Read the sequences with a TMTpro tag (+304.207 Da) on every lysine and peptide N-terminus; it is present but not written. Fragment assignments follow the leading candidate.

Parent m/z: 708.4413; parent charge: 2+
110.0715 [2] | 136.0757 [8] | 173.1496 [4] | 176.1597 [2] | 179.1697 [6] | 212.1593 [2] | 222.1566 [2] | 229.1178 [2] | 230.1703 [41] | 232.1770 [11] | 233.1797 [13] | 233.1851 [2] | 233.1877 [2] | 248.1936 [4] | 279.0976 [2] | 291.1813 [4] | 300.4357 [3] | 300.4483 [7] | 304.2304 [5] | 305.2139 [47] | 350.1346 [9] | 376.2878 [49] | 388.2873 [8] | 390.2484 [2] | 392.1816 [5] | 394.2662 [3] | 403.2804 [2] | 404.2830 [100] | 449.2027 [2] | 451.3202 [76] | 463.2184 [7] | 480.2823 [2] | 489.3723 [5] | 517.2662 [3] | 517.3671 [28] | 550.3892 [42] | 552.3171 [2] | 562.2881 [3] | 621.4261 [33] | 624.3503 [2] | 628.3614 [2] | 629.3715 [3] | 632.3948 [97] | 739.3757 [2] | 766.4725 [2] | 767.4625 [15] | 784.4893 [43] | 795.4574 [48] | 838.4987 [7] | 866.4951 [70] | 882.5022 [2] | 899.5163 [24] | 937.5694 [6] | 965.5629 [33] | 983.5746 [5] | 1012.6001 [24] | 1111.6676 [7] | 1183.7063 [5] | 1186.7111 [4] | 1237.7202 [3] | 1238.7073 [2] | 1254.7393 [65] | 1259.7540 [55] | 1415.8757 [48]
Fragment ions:
ion	m/z
y1	451.3202
y2	550.3892
y3	621.4261
y4	784.4893
y5	899.5163
y6	1012.6001
b1	404.2830
b2	517.3671
b3	632.3948
b4	795.4574
b5	866.4951
b6	965.5629
y4-NH3	767.4625
a1	376.2878
a2	489.3723
a5	838.4987
a6	937.5694
precursor	1415.8757
internal ID	229.1178
internal DY	279.0976
internal DYA	350.1346
internal IDY	392.1816
internal DYAV	449.2027
internal IDYA	463.2184
immonium Y	136.0757
intact tag	305.2139
Putative peptide: VIDYAVK
Reliability: 99%
Competing matches: none close
Molecular formula: C54[13C]14H112N10[15N]4O17
Monoisotopic mass: 1414.8681 Da
Explained intensity: 74%
Backbone bonds with an ion: 6 of 6
Organism: Homo sapiens
Precursor neutral mass: 1414.868 Da
Residues whose order the peaks leave open: none

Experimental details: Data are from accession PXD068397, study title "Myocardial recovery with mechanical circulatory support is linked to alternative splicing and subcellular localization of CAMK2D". The biological material was derived from Homo sapiens. Proteins were subjected to digestion with trypsin. Spectra were acquired on Q Exactive HF-X. Fragments with a clear isotope pattern were recalculated as singly charged ions.